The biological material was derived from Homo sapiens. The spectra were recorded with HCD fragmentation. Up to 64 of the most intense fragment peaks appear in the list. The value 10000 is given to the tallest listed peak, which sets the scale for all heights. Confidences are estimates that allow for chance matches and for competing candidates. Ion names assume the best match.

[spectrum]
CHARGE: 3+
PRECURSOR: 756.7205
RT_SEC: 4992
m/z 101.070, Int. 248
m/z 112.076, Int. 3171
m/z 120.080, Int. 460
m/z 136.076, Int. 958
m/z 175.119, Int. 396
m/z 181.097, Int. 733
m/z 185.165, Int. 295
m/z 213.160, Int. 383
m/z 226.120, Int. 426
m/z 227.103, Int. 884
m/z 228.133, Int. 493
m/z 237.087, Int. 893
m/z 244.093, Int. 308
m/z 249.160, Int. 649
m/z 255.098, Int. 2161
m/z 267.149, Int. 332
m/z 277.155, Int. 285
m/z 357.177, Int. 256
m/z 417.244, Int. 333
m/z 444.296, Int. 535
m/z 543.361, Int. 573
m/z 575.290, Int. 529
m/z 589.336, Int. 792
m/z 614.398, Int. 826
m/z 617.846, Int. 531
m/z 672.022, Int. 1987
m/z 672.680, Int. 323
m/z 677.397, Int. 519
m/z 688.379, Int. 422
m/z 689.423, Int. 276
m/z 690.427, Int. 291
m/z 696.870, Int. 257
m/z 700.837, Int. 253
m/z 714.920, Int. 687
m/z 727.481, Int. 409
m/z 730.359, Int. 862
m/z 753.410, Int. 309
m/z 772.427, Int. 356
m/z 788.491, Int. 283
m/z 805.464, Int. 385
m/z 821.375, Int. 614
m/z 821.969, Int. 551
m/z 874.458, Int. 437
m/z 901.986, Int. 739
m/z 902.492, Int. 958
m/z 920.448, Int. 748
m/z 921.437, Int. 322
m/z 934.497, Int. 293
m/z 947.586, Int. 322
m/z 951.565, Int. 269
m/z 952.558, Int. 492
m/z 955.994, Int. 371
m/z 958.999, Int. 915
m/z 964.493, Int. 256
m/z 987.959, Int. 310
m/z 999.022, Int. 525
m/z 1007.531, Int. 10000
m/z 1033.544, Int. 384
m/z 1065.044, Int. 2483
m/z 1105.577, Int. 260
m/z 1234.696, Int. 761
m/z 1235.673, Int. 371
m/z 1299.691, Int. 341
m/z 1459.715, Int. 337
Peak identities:
175.12,y1
444.30,y4
543.36,y5
614.40,y6
727.48,y7
714.92,y13^2
772.43,y14^2
821.97,y15^2
901.99,y16^2
959.00,y17^2
1007.53,y18^2
672.02,y18^3
1065.04,y19^2
255.10,b2
999.02,y18-17^2
237.09,b2-18
112.08,a1
227.10,a2
249.16,internal YL-28
277.16,internal YL
136.08,imm Y
902.49,y16^2 M+1
Sequence: [Acetyl]-PDPNC[Carbamidomethyl]VDRPVEGYLAVAVVR - high, 99%
Modifications: acetylation on the N-terminus and carbamidomethylation on C5
Molecular formula: C99H158N28O31S
Calculated mass: 2267.1369 Da
Matched intensity: 64%
Protein: Lactotransferrin (LTF, P02788)
Neutral mass: 2267.140 Da
Order not shown by the fragments: R8-Y13, A17-V19